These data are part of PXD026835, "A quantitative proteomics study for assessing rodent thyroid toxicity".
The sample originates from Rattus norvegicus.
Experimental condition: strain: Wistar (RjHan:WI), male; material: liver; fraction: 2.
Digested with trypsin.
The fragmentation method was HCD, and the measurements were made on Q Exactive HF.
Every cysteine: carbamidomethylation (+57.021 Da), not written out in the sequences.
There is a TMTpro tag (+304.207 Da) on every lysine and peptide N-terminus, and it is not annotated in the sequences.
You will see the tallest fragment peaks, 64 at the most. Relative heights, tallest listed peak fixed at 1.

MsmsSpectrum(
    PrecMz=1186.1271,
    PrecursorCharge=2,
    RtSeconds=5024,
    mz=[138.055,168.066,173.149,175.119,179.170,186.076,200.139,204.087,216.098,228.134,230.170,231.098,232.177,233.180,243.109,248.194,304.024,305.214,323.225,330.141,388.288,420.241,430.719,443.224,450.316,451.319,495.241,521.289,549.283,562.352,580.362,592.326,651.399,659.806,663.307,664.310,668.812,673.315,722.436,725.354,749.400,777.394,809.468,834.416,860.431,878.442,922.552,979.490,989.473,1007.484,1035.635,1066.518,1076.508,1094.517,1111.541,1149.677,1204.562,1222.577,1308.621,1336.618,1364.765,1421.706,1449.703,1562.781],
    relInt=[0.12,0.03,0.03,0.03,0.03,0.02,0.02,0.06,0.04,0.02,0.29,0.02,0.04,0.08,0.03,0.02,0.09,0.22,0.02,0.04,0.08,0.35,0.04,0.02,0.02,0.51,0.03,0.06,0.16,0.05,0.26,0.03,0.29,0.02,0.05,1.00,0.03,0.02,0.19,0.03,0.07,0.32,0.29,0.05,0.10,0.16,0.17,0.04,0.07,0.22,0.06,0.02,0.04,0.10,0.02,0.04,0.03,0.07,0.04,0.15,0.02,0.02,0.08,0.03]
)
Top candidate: DEDITESQNILSAAEK 99%
Chemical formula: C88[13C]14H169N21[15N]4O38
Theoretical neutral mass: 2370.2411 Da
Share of listed intensity explained: 81%
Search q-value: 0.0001
Protein: Glutathione S-transferase kappa 1 (Gstk1, P24473)
Position in protein: 129-144
Precursor neutral mass: 2370.240 Da
Stretches of unproven order: none
Identified fragments:
- internal NI-CO, 200.139
- internal SQ, 216.098
- internal NI, 228.134
- internal TE, 231.098
- internal QN, 243.109
- intact tag, 305.214
- internal SQN, 330.141
- b1, 420.241
- internal SQNI, 443.224
- y1, 451.319
- a2, 521.289
- b2, 549.283
- y2-H2O, 562.352
- y2, 580.362
- y3, 651.399
- b3, 664.310
- y4, 722.436
- a4, 749.400
- b4, 777.394
- y5, 809.468
- b5-H2O, 860.431
- b5, 878.442
- y6, 922.552
- a6, 979.490
- b6-H2O, 989.473
- b6, 1007.484
- y7, 1035.635
- a7, 1066.518
- b7-H2O, 1076.508
- b7, 1094.517
- y8, 1149.677
- b8-H2O, 1204.562
- b8, 1222.577
- a9, 1308.621
- b9, 1336.618
- y10, 1364.765
- a10, 1421.706
- b10, 1449.703
- b11, 1562.781